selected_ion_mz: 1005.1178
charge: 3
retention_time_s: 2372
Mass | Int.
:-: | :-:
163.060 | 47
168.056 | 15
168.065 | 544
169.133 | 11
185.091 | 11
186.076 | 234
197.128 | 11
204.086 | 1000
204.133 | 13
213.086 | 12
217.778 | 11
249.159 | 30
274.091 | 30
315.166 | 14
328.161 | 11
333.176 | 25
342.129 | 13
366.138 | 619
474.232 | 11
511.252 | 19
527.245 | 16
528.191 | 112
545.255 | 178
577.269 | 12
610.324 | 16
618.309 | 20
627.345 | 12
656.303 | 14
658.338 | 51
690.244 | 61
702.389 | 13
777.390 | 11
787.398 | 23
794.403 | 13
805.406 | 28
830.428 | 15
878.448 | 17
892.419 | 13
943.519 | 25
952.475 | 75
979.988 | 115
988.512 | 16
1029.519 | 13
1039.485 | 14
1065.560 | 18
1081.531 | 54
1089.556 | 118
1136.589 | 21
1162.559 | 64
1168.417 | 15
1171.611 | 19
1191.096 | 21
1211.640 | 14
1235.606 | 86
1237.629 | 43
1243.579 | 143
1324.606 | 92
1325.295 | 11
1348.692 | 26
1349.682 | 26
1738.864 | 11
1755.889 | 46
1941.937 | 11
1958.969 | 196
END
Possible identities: {"YLGN[Glycan:HexNAc3Hex4]ATAIFFLPDEGK": 0.90}
Monoisotopic mass: 3012.3374 Da | Precursor error: -1.9 ppm | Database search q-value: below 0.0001 | Measured neutral mass: 3012.332 Da
Fragment ions: 204.13 is y2; 333.18 is y3; 545.26 is y5; 658.34 is y6; 805.41 is y7; 952.48 is y8; 1065.56 is y9; 1136.59 is y10; 1211.64 is b11; 315.17 is y3-H2O; 527.25 is y5-H2O; 610.32 is y11-H2O++; 787.40 is b8-NH3; 1081.53 is b10-NH3; 249.16 is a2; 168.07 is oxonium HexNAc-2H2O; 186.08 is oxonium HexNAc-H2O; 204.09 is oxonium HexNAc; 366.14 is oxonium HexHexNAc; 528.19 is oxonium Hex2HexNAc; 878.45 is Y0++; 979.99 is Y1++; 1162.56 is Y3++; 1243.58 is Y4++; 1324.61 is Y5++; 1755.89 is Y0; 1958.97 is Y1; 185.09 is internal PD-CO; 213.09 is internal PD; 342.13 is internal PDE

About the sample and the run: The digestion used trypsin. Acquired with HCD fragmentation.